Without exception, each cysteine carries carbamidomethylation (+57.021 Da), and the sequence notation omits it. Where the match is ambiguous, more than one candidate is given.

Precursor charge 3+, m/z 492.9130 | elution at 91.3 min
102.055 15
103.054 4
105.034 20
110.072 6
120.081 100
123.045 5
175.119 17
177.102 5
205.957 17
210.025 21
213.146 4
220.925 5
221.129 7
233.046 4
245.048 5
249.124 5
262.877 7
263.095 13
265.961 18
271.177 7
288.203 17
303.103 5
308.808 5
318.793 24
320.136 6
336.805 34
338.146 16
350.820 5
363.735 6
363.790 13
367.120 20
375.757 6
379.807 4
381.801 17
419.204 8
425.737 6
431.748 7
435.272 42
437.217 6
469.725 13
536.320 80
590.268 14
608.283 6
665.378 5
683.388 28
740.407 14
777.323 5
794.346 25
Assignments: 175.119 y1 +R; 288.203 y2 +I; 435.272 y3 +F; 536.320 y4 +T; 683.388 y5 +F; 740.407 y6 +G; 338.146 b3 +EAH; 437.217 b4 +V; 608.283 b6 +GN; 794.346 b8 +EG; 271.177 y2-NH3; 665.378 y5-H2O; 320.136 b3-H2O; 419.204 b4-H2O; 590.268 b6-H2O; 777.323 b8-NH3; 102.055 a1; 221.129 internal FT-CO; 249.124 internal FT; 110.072 immonium H; 120.081 immonium F
Possible sequences:
  EAHVGNEGFTFIR (99%)
Molecular formula: C66H97N19O20; Theoretical neutral mass: 1475.7157 Da; Share of listed intensity explained: 59%; Cleavages seen: 9 of 12; From protein: Uncharacterized protein (Tc00.1047053510313.20, Q4CLT8); Organism: Trypanosoma cruzi; Residues the ladder does not order: E1-H3, G5-N6

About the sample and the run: Organisms in this study: Leishmania tarentolae and Trypanosoma cruzi strain CL Brener. The study determines the cryo-EM structure of the 43S pre-initiation complex from Trypanosoma cruzi and compares features with mammals. Mass spectrometry identified the protein composition of purified initiation complexes, including a kinetoplastid-specific DDX60-like helicase. Digestion: trypsin. Which instrument? Q Exactive.